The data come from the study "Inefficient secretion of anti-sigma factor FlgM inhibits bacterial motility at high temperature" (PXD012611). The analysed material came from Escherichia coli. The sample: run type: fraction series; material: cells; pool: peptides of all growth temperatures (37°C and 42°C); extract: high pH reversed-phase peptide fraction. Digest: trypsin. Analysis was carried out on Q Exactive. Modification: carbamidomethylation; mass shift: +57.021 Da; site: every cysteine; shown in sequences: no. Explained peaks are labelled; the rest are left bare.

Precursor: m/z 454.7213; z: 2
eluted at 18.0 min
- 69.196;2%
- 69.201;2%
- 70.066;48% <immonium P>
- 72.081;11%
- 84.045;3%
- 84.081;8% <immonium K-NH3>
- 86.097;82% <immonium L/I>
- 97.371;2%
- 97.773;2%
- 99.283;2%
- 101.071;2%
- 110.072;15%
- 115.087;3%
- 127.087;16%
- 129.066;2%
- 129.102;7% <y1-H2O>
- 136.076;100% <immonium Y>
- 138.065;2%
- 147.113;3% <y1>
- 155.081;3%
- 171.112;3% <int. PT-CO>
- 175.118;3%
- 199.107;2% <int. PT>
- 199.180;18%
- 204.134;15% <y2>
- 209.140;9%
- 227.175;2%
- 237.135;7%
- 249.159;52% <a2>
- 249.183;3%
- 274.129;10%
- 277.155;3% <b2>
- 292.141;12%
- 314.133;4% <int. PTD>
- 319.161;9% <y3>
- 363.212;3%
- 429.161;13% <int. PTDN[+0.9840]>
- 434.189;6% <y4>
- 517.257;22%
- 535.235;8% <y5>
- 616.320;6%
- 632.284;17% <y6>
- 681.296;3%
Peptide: YLPTDN[+0.9840]GK
ID confidence: fairly high
Also possible: none in contention
PTMs: deamidation on N6; Molecular formula: C40H61N9O15; Backbone bonds with an ion: 6 of 7